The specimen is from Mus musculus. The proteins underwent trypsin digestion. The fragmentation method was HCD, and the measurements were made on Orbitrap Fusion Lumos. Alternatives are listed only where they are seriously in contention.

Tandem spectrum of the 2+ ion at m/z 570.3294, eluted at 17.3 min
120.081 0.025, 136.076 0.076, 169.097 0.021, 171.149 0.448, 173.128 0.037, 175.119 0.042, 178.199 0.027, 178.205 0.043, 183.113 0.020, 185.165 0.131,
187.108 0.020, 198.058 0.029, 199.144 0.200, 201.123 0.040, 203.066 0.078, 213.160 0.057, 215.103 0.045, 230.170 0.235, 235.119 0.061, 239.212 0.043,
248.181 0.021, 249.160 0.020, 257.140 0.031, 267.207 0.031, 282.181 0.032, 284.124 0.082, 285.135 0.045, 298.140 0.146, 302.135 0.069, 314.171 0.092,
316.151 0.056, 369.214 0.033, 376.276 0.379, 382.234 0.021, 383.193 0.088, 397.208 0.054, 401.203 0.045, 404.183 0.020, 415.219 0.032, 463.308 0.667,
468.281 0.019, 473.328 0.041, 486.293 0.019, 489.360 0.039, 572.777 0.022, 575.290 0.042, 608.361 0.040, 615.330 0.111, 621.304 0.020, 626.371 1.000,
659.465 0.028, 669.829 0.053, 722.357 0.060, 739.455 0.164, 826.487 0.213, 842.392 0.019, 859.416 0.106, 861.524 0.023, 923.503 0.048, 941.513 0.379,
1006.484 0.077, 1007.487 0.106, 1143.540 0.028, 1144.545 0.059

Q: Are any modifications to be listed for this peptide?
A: Yes, the following: a TMT 6/10/11-plex tag on K8.

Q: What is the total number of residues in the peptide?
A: It has 8 residues.

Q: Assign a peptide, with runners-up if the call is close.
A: VVDSLYSK[+229.1629]
ID confidence: 99%
Other contenders: -

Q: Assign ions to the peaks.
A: 136.076 (Y immonium), 171.149 (a2), 173.128 (int. SL-CO), 183.113 (int. SL-H2O), 187.108 (int. VD-CO), 199.144 (b2), 201.123 (int. SL), 203.066 (int. DS), 215.103 (int. VD), 230.170 (tag ion), 284.124 (int. VDS-H2O), 298.140 (int. DSL-H2O), 302.135 (int. VDS), 314.171 (b3), 316.151 (int. DSL), 376.276 (y1), 383.193 (b4-H2O), 401.203 (b4), 415.219 (int. VDSL), 463.308 (y2), 608.361 (y3-H2O), 626.371 (y3), 739.455 (y4), 826.487 (y5), 923.503 (y6-H2O), 941.513 (y6)

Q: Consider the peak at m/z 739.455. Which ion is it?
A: The signal at m/z 739.455 is annotated y4: the last 4 residues (LYSK), charge 1+.

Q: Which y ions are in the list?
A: y1, y2, y3, y4, y5 and y6.

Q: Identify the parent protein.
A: 26S proteasome non-ATPase regulatory subunit 11 (Psmd11, Q8BG32), residues 410 to 417.